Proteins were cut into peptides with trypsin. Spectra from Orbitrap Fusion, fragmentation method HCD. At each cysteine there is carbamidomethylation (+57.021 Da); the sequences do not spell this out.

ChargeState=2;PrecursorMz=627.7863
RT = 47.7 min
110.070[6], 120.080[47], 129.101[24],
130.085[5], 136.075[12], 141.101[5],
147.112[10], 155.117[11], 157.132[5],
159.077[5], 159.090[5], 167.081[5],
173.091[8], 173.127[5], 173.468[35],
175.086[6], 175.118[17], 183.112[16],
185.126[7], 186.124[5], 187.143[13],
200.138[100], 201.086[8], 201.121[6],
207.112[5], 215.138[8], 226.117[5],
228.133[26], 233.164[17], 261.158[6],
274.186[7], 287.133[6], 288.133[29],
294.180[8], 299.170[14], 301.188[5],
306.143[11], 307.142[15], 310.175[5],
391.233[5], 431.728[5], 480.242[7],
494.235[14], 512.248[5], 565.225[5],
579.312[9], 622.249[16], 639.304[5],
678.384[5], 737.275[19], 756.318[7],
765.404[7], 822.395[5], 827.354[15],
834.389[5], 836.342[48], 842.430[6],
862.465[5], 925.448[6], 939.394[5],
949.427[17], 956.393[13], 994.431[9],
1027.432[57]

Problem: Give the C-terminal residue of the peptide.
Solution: It is lysine (K).

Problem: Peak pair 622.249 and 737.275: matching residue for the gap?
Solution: That is a gap of 115.026, so it matches aspartate (D) (residue mass 115.027).

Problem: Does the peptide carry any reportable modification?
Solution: None to report.

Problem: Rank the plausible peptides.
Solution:
* ASFIVDGEECK - secure

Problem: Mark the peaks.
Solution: F immonium 120.08, y1-H2O 129.10, y1-NH3 130.09, y1 147.11, b2 159.08, b3-H2O 288.13, b3 306.14, y2 307.14, y4 565.23, y5 622.25, y6 737.28, y7 836.34, y8 949.43

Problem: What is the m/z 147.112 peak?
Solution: The signal at m/z 147.112 is annotated y1: the last residue (K), charge 1+.

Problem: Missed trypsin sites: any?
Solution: No missed cleavages.

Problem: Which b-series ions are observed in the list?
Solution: b2 and b3.

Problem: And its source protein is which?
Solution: Complement C3-like protein (ROHU_028929, A0A498M2X6), residues 673 to 683.